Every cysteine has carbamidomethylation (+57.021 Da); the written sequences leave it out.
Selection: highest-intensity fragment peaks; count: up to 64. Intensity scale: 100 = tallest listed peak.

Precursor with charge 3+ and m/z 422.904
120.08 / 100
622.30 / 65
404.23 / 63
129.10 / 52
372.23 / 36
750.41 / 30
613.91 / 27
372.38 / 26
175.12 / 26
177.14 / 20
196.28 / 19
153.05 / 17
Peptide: FQKIKSMAASR
Probability correct: 90%
Mods: none
Formula: C55H95N17O15S
Bond coverage: 4 of 10
Protein: Spectrin alpha chain, non-erythrocytic 1 (SPTAN1, Q13813)
Neutral mass: 1265.690 Da
Fragment annotation:
120.08 / 100 = immonium F
622.30 / 65 = y6
404.23 / 63 = b3
129.10 / 52 = ?
372.23 / 36 = ?
750.41 / 30 = y7
613.91 / 27 = ?
372.38 / 26 = ?
175.12 / 26 = y1
177.14 / 20 = ?
196.28 / 19 = ?
153.05 / 17 = ?

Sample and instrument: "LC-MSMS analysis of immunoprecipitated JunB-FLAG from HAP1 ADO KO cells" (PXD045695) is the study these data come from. Sampled organism(s): Homo sapiens. Sample conditions: strain: HAP1; material: cells; genotype: ADO knockout, transfected with JUNB-FLAG plasmid; health: chronic myelogenous leukemia derived cell line; treatment: non-targeting control siRNA; dose: 25 nM siRNA; medium: IMDM; extract: JUNB-FLAG immunoprecipitation (Flag-Trap), Arg-C digest. The peptide ions were fragmented by HCD; the mass spectrometer was Orbitrap Eclipse.